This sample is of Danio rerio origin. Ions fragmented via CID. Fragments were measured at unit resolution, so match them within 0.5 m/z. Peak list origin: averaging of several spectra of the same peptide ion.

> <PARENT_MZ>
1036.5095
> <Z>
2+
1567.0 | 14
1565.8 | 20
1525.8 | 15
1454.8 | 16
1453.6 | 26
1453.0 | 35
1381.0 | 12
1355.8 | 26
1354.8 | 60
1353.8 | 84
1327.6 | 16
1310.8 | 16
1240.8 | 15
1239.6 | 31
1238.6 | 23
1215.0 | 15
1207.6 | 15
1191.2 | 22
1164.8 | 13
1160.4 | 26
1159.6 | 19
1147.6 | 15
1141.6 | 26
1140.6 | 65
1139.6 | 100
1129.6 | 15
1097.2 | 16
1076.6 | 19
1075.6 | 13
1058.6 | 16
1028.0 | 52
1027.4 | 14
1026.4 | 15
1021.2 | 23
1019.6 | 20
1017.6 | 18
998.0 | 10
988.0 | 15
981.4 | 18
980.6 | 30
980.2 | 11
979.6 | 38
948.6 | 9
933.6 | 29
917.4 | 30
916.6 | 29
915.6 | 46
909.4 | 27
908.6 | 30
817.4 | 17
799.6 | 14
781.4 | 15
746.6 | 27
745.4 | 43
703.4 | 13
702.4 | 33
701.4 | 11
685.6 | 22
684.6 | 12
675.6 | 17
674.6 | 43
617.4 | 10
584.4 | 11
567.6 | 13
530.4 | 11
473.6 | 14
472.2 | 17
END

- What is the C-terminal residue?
  Lysine (K).

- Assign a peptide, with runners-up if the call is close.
  SFGNTLVDVC[Carbamidomethyl]AYAGSGNVLK, very high, 99%

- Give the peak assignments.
  y(4) = 473.6; y(5) = 530.4; y(6) = 617.4; y(7) = 674.6; y(7) isotope = 675.6; b(7)-H2O = 701.4; b(7)-NH3 = 702.4; b(7)-NH3 isotope = 703.4; y(8) = 745.4; b(8)-NH3 = 817.4; y(9) = 908.6; b(9)-H2O = 915.6; b(9) = 933.6; y(10) = 979.6; precursor-H2O^2 = 1028.0; b(10)-H2O = 1075.6; b(10)-NH3 = 1076.6; y(11) = 1139.6; y(11) isotope = 1140.6; b(11)-NH3 = 1147.6; b(11) = 1164.8; y(12) = 1238.6; b(12) = 1327.6; y(13) = 1353.8; y(13) isotope = 1354.8; y(14) = 1453.0; b(15)-NH3 = 1525.8; y(15) = 1565.8; y(15) isotope = 1567.0

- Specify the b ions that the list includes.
  b9, b11 and b12.

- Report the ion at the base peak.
  m/z: 1139.6 | Ion: y(11) | Description: the last 11 residues (CAYAGSGNVLK), charge 1+

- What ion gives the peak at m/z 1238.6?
  The annotation at m/z 1238.6 is y(12), which stands for the last 12 residues (VCAYAGSGNVLK), charge 1+.